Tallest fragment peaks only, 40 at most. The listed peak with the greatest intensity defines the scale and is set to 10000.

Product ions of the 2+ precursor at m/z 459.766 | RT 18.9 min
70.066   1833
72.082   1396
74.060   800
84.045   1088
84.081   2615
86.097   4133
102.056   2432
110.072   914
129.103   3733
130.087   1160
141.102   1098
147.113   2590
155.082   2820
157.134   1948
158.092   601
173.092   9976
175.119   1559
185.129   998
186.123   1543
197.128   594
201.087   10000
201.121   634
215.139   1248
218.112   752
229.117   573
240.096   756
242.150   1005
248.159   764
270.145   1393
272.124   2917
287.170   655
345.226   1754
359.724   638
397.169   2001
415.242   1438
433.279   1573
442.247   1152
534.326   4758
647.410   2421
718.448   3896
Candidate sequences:
* AEALTK(cam)TK: probable
Molecular formula: C39H71N11O14
Monoisotopic mass: 917.5182 Da
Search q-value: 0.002
Assignments:
70.066   1833 (?)
72.082   1396 (?)
74.060   800 (immonium T)
84.045   1088 (immonium E-H2O)
84.081   2615 (immonium K-NH3)
86.097   4133 (immonium L/I)
102.056   2432 (immonium E)
110.072   914 (?)
129.103   3733 (y1-H2O)
130.087   1160 (y1-NH3)
141.102   1098 (?)
147.113   2590 (y1)
155.082   2820 (?)
157.134   1948 (internal AL-CO)
158.092   601 (?)
173.092   9976 (a2)
175.119   1559 (?)
185.129   998 (internal AL)
186.123   1543 (?)
197.128   594 (internal LT-H2O)
201.087   10000 (b2)
201.121   634 (?)
215.139   1248 (internal LT)
218.112   752 (?)
229.117   573 (?)
240.096   756 (?)
242.150   1005 (?)
248.159   764 (y2)
270.145   1393 (?)
272.124   2917 (b3)
287.170   655 (internal TK(cam))
345.226   1754 (?)
359.724   638 (y6++)
397.169   2001 (?)
415.242   1438 (y7-H2O++)
433.279   1573 (y3)
442.247   1152 (?)
534.326   4758 (y4)
647.410   2421 (y5)
718.448   3896 (y6)

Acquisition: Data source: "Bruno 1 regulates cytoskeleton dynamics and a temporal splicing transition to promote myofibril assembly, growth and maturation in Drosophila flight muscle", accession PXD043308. Organism: Drosophila melanogaster. Experimental condition: material: flight muscle. The sample was digested using trypsin. Instrument: Q Exactive HF; fragmentation: HCD.